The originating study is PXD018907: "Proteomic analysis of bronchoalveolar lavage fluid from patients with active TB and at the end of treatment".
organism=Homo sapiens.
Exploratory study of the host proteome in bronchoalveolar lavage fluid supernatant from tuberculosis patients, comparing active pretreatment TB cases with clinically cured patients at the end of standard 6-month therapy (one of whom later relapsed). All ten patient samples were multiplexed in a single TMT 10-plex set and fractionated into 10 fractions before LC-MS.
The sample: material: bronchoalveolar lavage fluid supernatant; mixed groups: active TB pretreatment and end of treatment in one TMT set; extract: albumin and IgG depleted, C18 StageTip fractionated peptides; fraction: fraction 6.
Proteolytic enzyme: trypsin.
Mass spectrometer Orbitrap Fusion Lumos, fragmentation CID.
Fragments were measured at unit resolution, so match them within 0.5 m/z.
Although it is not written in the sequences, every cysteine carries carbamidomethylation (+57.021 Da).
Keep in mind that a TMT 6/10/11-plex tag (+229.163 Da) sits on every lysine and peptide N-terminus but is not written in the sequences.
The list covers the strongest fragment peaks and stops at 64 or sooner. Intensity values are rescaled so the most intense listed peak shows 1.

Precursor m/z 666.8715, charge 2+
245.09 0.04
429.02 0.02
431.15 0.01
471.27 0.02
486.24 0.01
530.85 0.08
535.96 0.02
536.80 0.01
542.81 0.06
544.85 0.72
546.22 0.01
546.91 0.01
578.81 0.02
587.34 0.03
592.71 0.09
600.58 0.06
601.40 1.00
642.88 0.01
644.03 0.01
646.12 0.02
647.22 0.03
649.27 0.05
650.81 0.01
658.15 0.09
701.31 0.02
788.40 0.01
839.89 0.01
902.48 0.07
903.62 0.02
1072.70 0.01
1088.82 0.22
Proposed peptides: {"LQETSNWLL": 0.99}
PTMs: only the fixed ones | Molecular formula: C58[13C]4H98N13[15N]O18 | Calculated monoisotopic mass: 1331.7288 Da | Mass error: -0.3 ppm | Neutral mass: 1331.728 Da | Specificity: one end was not made by the enzyme | Order not shown by the fragments: L1-T4
What each peak is:
m/z 245.09: y2 +LL
m/z 701.31: b4
m/z 788.40: b5 +S
m/z 902.48: b6 +N
m/z 1088.82: b7 +W
m/z 658.15: precursor-18(2+)
m/z 903.62: b6+i